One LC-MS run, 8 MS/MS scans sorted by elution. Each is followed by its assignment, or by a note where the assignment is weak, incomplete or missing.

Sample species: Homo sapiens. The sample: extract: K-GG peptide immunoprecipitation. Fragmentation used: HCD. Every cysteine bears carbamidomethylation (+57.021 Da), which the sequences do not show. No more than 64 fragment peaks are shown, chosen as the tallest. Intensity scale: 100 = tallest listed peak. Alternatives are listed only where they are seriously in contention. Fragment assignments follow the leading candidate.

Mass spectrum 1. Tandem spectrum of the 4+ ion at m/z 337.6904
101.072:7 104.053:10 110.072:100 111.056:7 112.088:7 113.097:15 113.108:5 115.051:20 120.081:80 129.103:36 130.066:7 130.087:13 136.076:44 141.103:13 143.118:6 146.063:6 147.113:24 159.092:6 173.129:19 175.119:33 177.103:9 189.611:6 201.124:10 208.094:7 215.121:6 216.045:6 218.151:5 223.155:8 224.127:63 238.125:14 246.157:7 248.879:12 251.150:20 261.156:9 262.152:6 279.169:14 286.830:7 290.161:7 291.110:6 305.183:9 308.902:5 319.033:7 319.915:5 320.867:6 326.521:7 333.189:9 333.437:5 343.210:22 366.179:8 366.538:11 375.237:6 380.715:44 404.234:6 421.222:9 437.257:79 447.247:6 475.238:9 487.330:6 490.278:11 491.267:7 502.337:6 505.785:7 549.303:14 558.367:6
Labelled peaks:
ion	m/z
y1	175.119
y2	246.157
y3	343.210
y4	490.278
y6 2+	380.715
y7 2+	437.257
y8 2+	505.785
y9 2+	549.303
y9 3+	366.538
y10 3+	404.234
b2	251.150
b4	475.238
b4 2+	238.125
b7 3+	286.830
b7-NH3 2+	421.222
a2	223.155
a4	447.247
parent-H2O 4+	333.189
parent-NH3 4+	333.437
internal LS-CO	173.129
internal LS	201.124
H immonium	110.072
R-NH3 immonium	112.088
F immonium	120.081
Proposed sequence: HLSHLNRFPAR
Reliability: high
Alternative assignments: n/a
Precursor mass error: +0.4 ppm | Explained intensity: 54% | Backbone bonds with an ion: 9 of 10 | Species: Homo sapiens

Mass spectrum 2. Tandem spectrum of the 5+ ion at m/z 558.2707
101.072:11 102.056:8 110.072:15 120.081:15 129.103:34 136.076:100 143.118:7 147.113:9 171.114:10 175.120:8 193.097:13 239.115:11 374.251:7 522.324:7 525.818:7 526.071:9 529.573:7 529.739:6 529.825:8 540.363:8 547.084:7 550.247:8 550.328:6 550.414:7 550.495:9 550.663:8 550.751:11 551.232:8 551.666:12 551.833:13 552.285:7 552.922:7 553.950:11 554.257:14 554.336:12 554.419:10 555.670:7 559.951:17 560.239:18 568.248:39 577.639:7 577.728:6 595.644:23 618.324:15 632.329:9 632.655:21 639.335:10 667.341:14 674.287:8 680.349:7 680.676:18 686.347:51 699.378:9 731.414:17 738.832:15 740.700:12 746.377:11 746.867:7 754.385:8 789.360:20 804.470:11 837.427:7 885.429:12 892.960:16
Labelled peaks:
ion	m/z
y14 2+	892.960
y14 3+	595.644
y16 3+	667.341
y17 3+	686.347
y18 3+	740.700
b2	239.115
b6	568.248
Q immonium	101.072
E immonium	102.056
H immonium	110.072
Y immonium	136.076
Proposed sequence: THSQGGYGSQGYKYNWKLDEARKN
Reliability: low
Alternative assignments: n/a

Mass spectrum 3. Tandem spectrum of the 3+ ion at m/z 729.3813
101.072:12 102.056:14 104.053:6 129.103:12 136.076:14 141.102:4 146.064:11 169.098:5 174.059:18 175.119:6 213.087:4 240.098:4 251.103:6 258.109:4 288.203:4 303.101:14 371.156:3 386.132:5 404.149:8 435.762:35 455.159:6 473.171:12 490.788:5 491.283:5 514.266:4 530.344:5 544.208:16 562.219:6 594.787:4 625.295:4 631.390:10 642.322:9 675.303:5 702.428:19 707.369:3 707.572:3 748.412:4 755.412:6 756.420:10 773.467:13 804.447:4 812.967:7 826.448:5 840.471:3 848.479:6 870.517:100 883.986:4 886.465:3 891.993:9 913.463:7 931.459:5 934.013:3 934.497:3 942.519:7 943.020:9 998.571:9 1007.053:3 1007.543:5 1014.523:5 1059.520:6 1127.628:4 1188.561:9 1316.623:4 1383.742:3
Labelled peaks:
ion	m/z
y4	530.344
y5	631.390
y6	702.428
y7	773.467
y8	870.517
y8 2+	435.762
y9	998.571
y10	1127.628
y12	1383.742
y13 2+	756.420
y14 2+	812.967
y15 2+	848.479
y16 2+	891.993
y17 2+	942.519
y18 2+	1007.053
b1	174.059
b2	303.101
b3	404.149
b5	562.219
b6	675.303
b8	931.459
b9	1059.520
b10	1188.561
b10 2+	594.787
b11	1316.623
y9-H2O 2+	490.788
y9-NH3 2+	491.283
y14-NH3 2+	804.447
y17-NH3 2+	934.013
b3-H2O	386.132
b4-H2O	473.171
b5-H2O	544.208
b8-H2O	913.463
a1	146.064
internal PA-CO	141.102
internal PA	169.098
internal QE-H2O	240.098
internal QE	258.109
internal KQQE	514.266
Q immonium	101.072
E immonium	102.056
M immonium	104.053
y17 2+ iso1	943.020
Proposed sequence: (ac)-METSALKQQEQPAATKIRN
Reliability: high
Alternative assignments: n/a
Precursor mass error: +2.7 ppm | Explained intensity: 80% | Backbone bonds with an ion: 15 of 18 | Species: Homo sapiens

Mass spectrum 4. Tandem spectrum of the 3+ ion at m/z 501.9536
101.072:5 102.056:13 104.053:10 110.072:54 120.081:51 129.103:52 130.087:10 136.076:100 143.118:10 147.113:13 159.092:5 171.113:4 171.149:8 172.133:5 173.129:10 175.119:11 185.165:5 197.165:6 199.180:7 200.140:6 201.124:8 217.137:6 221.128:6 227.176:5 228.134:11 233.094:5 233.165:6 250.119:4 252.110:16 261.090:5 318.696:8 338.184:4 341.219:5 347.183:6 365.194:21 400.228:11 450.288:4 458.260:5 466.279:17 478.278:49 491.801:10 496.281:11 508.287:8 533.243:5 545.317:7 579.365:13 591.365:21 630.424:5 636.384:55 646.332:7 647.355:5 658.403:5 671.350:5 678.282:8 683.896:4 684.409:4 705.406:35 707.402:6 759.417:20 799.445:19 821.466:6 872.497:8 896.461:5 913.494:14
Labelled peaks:
ion	m/z
y1	147.113
y3	466.279
y4	579.365
y5	636.384
y5 2+	318.696
y6	799.445
y6 2+	400.228
y7	913.494
y11 2+	683.896
b2	252.110
b3	365.194
b4	478.278
b5	591.365
b6	705.406
y1-H2O	129.103
y1-NH3	130.087
y7-NH3	896.461
b3-H2O	347.183
parent-NH3 3+	496.281
internal GL-CO	143.118
internal GL	171.113
internal LL-CO	199.180
internal NL-CO	200.140
internal LL	227.176
internal NL	228.134
internal NLL	341.219
H immonium	110.072
Y immonium	136.076
Proposed sequence: HNLLLNYGLYRK
Reliability: high
Alternative assignments: n/a
Precursor mass error: +2.1 ppm | Explained intensity: 67% | Backbone bonds with an ion: 10 of 11

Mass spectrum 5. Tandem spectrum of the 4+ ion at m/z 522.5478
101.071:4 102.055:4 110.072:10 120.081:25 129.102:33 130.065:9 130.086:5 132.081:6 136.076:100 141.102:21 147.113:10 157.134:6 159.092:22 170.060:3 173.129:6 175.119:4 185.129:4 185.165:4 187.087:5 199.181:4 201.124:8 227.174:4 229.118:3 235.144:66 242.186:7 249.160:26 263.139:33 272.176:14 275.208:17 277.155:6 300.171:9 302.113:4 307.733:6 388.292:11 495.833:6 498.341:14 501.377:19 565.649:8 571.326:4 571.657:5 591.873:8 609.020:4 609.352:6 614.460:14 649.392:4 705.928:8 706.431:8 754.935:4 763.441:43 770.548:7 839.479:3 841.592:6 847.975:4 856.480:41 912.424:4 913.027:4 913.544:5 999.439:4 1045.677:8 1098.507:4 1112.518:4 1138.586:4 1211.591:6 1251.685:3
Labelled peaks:
ion	m/z
y1	147.113
y2	275.208
y3	388.292
y4	501.377
y5	614.460
y5 2+	307.733
y7	770.548
y8	841.592
y10	1045.677
y11 2+	591.873
y12 2+	649.392
y13 2+	705.928
y14 2+	763.441
y15 2+	856.480
y15 3+	571.326
y16 2+	913.027
y16 3+	609.020
b2	263.139
y1-H2O	129.102
y1-NH3	130.086
y14-NH3 2+	754.935
y15-NH3 2+	847.975
a2	235.144
internal IL-CO	199.181
internal DL-CO	201.124
internal IL	227.174
internal DL	229.118
internal IK	242.186
internal YL-CO	249.160
internal LW-CO	272.176
internal YL	277.155
internal LW	300.171
internal WD	302.113
H immonium	110.072
F immonium	120.081
Y immonium	136.076
W immonium	159.092
y15 3+ iso1	571.657
y16 3+ iso1	609.352
y13 2+ iso1	706.431
Proposed sequence: VYLWDLDHGFAGVILIKK
Reliability: high
Alternative assignments: n/a
Precursor mass error: +0.3 ppm | Explained intensity: 81% | Backbone bonds with an ion: 14 of 17 | Species: Homo sapiens

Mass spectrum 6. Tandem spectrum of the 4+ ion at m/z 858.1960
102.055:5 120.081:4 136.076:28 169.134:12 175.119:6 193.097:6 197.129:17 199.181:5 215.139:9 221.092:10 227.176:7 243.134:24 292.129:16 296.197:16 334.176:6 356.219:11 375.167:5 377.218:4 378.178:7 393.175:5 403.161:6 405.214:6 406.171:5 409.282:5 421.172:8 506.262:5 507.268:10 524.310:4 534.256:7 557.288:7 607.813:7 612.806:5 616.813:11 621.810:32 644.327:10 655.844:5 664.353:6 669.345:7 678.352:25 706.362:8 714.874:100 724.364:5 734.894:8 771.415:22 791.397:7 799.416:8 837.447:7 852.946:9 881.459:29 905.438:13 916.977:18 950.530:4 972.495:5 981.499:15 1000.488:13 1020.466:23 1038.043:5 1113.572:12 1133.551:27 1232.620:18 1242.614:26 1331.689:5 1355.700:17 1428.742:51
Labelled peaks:
ion	m/z
y1	175.119
y4	507.268
y5	644.327
y6	791.397
y7	905.438
y8	1020.466
y9	1133.551
y10	1232.620
y10 2+	616.813
y11	1331.689
y12	1428.742
y12 2+	714.874
y13 2+	771.415
y14 2+	852.946
y15 2+	881.459
y16 2+	916.977
y17 2+	981.499
y18 2+	1038.043
b5	406.171
b11	1000.488
b12	1113.572
b12 2+	557.288
b13	1242.614
b13 2+	621.810
b14	1355.700
b14 2+	678.352
b15 2+	734.894
b16 2+	799.416
y10-H2O 2+	607.813
y12-NH3 2+	706.362
y17-H2O 2+	972.495
b13-H2O 2+	612.806
b14-H2O 2+	669.345
a5	378.178
internal PV-CO	169.134
internal GY-CO	193.097
internal PV	197.129
internal LL-CO	199.181
internal LE-CO	215.139
internal GY	221.092
internal LL	227.176
internal LE	243.134
internal AGY	292.129
internal PVV	296.197
internal GYI	334.176
internal LEL	356.219
internal AGYI	405.214
internal LPVV	409.282
internal EAGY	421.172
internal PVVID	524.310
E immonium	102.055
F immonium	120.081
Y immonium	136.076
Proposed sequence: GGAGYIGSHTVLELLEAGYLPVVIDNFHNAFR
Reliability: high
Alternative assignments: n/a
Precursor mass error: +0.9 ppm | Explained intensity: 93% | Backbone bonds with an ion: 20 of 31 | Species: Homo sapiens

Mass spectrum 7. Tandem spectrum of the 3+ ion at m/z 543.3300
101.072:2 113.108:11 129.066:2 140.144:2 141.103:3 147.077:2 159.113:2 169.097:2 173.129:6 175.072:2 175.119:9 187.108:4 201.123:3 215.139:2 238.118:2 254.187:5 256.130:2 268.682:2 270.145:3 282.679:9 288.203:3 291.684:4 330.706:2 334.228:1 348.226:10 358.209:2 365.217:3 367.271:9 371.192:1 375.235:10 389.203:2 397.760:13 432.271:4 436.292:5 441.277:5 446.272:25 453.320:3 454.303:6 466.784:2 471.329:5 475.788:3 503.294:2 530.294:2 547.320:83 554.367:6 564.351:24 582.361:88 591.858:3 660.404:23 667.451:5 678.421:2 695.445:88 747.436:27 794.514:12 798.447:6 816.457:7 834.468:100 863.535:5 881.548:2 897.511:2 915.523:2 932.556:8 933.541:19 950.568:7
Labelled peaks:
ion	m/z
y1	175.119
y2	288.203
y3	375.235
y4	446.272
y5	547.320
y6	660.404
y6 2+	330.706
y7	747.436
y8	834.468
y9	933.541
b11 2+	591.858
y3-NH3	358.209
y5-NH3	530.294
y7-H2O 2+	365.217
y8-H2O	816.457
y9-H2O	915.523
b9-H2O 2+	475.788
internal SS-CO	147.077
internal VS-CO	159.113
internal VS-H2O	169.097
internal SI-CO	173.129
internal SS	175.072
internal VS	187.108
internal SI	201.123
internal IT	215.139
internal SSIT	389.203
Q immonium	101.072
Proposed sequence: RLVVQVVSSITASLR
Reliability: fairly high
Alternative assignments: n/a
Precursor mass error: -6.1 ppm | Explained intensity: 49% | Backbone bonds with an ion: 9 of 14 | Species: Homo sapiens

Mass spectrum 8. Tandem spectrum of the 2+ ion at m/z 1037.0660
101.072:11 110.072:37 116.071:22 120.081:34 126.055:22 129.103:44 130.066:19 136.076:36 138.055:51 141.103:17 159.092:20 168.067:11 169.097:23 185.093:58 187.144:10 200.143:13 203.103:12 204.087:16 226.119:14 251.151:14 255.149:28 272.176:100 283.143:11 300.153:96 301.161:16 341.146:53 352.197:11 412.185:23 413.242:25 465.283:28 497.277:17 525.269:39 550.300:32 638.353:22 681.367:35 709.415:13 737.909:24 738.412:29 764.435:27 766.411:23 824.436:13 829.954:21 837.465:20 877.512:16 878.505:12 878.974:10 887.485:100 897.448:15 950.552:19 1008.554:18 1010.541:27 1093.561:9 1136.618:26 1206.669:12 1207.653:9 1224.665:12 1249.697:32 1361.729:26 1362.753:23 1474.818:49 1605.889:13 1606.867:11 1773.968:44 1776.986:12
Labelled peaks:
ion	m/z
y1	116.071
y2	203.103
y3	300.153
y4	413.242
y5	550.300
y7	764.435
y8	877.512
y9	1008.554
y10	1136.618
y11	1249.697
y15	1605.889
b8	824.436
b16	1773.968
b16 2+	887.485
y2-H2O	185.093
y14-NH3 2+	766.411
y16-H2O 2+	829.954
b16-NH3 2+	878.974
a2	272.176
internal PA-CO	141.103
internal PA	169.097
internal PAG	226.119
internal IH	251.151
internal PAGD	341.146
internal TIH	352.197
internal PAGDA	412.185
internal ITIH	465.283
internal PAGDAL	525.269
Q immonium	101.072
H immonium	110.072
W immonium	159.092
Proposed sequence: WLPAGDALLQMITIHLPSP
Reliability: high
Alternative assignments: n/a
Precursor mass error: +2.2 ppm | Explained intensity: 58% | Backbone bonds with an ion: 11 of 18 | Species: Homo sapiens